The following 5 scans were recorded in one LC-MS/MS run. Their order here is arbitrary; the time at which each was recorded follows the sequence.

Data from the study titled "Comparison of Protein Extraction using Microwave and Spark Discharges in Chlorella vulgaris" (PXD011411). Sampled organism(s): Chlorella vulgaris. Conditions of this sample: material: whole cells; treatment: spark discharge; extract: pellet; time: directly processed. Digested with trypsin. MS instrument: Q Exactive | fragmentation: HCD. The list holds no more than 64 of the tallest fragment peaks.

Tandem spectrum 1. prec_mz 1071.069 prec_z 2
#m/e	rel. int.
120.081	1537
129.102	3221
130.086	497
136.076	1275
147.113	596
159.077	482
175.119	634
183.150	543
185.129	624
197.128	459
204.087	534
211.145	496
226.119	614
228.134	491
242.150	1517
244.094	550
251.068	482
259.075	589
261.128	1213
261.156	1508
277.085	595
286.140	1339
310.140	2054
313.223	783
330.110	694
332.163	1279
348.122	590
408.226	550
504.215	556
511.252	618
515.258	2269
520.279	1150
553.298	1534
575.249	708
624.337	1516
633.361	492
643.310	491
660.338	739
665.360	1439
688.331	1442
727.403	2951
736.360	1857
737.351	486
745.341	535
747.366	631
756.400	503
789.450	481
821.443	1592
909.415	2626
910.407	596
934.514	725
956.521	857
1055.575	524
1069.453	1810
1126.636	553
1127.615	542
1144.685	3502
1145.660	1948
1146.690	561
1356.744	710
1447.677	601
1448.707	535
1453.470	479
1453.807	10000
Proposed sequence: LAGVEM[Oxidation]APPDPILGVSVAFNK - 99%
Ion assignments: 120.081 [immonium F]; 129.102 [y1-H2O]; 130.086 [y1-NH3]; 147.113 [y1]; 185.129 [b2]; 228.134 [AGV internal]; 242.150 [b3]; 261.156 [y2]; 286.140 [GVE internal]; 310.140 [PPD internal]; 330.110 [EM[Oxidation]A-H2O internal]; 348.122 [EM[Oxidation]A internal]; 408.226 [y3]; 520.279 [PPDPI internal]; 553.298 [b6-CH4SO]; 624.337 [b7-CH4SO]; 633.361 [PPDPIL internal]; 660.338 [a7]; 665.360 [y6]; 688.331 [b7]; 727.403 [y14^2]; 821.443 [y8]; 1144.685 [y11]; 1356.744 [y13]; 1453.807 [y14]
RT: 124.2 min

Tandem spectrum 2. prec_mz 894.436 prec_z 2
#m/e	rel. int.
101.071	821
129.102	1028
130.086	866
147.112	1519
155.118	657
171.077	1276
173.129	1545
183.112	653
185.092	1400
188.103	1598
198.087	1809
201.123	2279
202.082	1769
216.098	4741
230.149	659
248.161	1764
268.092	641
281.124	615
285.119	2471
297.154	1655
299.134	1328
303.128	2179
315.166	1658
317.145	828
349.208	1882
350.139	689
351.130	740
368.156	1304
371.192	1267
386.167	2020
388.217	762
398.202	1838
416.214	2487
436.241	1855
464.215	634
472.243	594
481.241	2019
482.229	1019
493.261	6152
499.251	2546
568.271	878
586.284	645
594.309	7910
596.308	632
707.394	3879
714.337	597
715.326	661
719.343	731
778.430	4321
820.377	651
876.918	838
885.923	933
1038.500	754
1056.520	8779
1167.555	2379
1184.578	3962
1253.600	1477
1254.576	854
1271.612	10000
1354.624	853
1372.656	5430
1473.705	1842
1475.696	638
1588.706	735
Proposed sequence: LSNTTSQYDALTGSTTK - 99%
Ion assignments: 101.071 [immonium Q]; 129.102 [y1-H2O]; 130.086 [y1-NH3]; 147.112 [y1]; 173.129 [a2]; 183.112 [b2-H2O]; 188.103 [NT-CO internal]; 198.087 [NT-H2O internal]; 201.123 [b2]; 202.082 [SN internal]; 216.098 [NT internal]; 230.149 [y2-H2O]; 248.161 [y2]; 285.119 [SNT-H2O internal]; 297.154 [b3-H2O]; 299.134 [NTT-H2O internal]; 303.128 [SNT internal]; 315.166 [b3]; 317.145 [NTT internal]; 349.208 [y3]; 388.217 [a4]; 398.202 [b4-H2O]; 416.214 [b4]; 436.241 [y4]; 493.261 [y5]; 499.251 [b5-H2O]; 586.284 [b6-H2O]; 594.309 [y6]; 707.394 [y7]; 714.337 [b7-H2O]; 715.326 [b7-NH3]; 778.430 [y8]; 885.923 [parent-NH3^2]; 1056.520 [y10]; 1167.555 [y11-NH3]; 1184.578 [y11]; 1253.600 [y12-H2O]; 1254.576 [y12-NH3]; 1271.612 [y12]; 1372.656 [y13]; 1473.705 [y14]
RT: 55.6 min

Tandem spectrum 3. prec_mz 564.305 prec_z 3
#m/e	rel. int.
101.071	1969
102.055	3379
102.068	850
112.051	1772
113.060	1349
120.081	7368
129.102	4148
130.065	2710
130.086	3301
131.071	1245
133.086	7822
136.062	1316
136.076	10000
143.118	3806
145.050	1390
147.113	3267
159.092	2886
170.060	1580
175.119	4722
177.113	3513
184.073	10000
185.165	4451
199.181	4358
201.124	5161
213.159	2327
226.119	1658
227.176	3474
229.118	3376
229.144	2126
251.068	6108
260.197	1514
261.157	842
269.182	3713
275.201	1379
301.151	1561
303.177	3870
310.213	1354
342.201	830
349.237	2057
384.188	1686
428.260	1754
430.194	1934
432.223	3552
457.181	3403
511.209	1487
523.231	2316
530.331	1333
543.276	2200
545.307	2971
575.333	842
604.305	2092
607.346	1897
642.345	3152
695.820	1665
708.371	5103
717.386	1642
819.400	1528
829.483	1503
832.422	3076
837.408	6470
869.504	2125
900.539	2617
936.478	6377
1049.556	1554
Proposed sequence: LVESNVIVEYLEQR - 99%
Ion assignments: 101.071 [immonium Q]; 102.055 [immonium E]; 136.076 [immonium Y]; 175.119 [y1]; 185.165 [a2]; 213.159 [b2]; 301.151 [SNV internal]; 303.177 [y2]; 342.201 [b3]; 430.194 [VESN internal]; 432.223 [y3]; 543.276 [b5]; 545.307 [y4]; 642.345 [b6]; 708.371 [y5]; 819.400 [y6-H2O]; 837.408 [y6]; 936.478 [y7]; 1049.556 [y8]
RT: 125.5 min

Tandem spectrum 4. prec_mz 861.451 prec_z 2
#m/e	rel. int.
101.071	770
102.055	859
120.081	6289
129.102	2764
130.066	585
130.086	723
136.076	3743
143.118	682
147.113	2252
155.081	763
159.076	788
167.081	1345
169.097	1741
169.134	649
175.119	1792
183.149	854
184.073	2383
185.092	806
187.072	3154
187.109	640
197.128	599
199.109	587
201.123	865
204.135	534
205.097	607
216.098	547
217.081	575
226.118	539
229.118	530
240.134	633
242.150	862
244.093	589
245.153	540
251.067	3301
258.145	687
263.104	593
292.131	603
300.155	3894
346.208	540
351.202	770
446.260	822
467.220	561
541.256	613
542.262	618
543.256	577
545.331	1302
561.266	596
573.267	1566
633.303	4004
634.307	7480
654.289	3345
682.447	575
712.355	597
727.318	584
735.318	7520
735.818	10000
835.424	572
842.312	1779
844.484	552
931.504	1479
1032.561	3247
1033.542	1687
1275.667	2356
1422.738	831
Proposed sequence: DAIFGSVTSADLVDAIK - 99%
Ion assignments: 120.081 [immonium F]; 129.102 [y1-H2O]; 130.086 [y1-NH3]; 147.113 [y1]; 159.076 [a2]; 187.072 [b2]; 292.131 [FGS internal]; 300.155 [b3]; 446.260 [y4]; 545.331 [y5]; 573.267 [b6-H2O]; 844.484 [y8]; 931.504 [y9]; 1032.561 [y10]; 1275.667 [y13]; 1422.738 [y14]
RT: 138.1 min

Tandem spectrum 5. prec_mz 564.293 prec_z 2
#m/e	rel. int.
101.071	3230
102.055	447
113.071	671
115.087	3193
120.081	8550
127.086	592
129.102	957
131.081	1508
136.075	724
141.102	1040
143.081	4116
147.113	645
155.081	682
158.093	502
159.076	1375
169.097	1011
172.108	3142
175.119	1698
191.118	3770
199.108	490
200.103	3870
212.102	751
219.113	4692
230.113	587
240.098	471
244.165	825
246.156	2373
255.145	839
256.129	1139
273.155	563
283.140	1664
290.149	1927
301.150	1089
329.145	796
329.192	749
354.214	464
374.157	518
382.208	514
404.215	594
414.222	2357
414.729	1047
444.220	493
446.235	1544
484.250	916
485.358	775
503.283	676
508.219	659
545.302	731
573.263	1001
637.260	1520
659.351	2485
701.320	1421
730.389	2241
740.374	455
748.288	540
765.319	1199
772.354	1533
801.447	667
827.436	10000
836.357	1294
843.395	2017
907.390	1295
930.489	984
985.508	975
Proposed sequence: AAGTPANVAEAR - 99%
Ion assignments: 102.055 [immonium E]; 115.087 [a2]; 131.081 [GT-CO internal]; 141.102 [PA-CO internal]; 143.081 [b2]; 158.093 [y1-NH3]; 159.076 [GT internal]; 169.097 [PA internal]; 172.108 [a3]; 175.119 [y1]; 199.108 [TP internal]; 200.103 [b3]; 212.102 [AGT-H2O internal]; 230.113 [AGT internal]; 246.156 [y2]; 256.129 [GTP internal]; 273.155 [a4]; 283.140 [b4-H2O]; 301.150 [b4]; 382.208 [PANV internal]; 414.222 [y8^2]; 446.235 [y4]; 484.250 [y10-H2O^2]; 545.302 [y5]; 659.351 [y6]; 730.389 [y7]; 827.436 [y8]; 985.508 [y10]
Further peaks fit a co-eluting peptide: FAAAQEDM[Oxidation]AR/2 at m/z 563.25, with 219.113 [b2]; 290.149 [b3]; 508.219 [y4]; 637.260 [y5]; 765.319 [y6]; 836.357 [y7]; 907.390 [y8]
RT: 21.2 min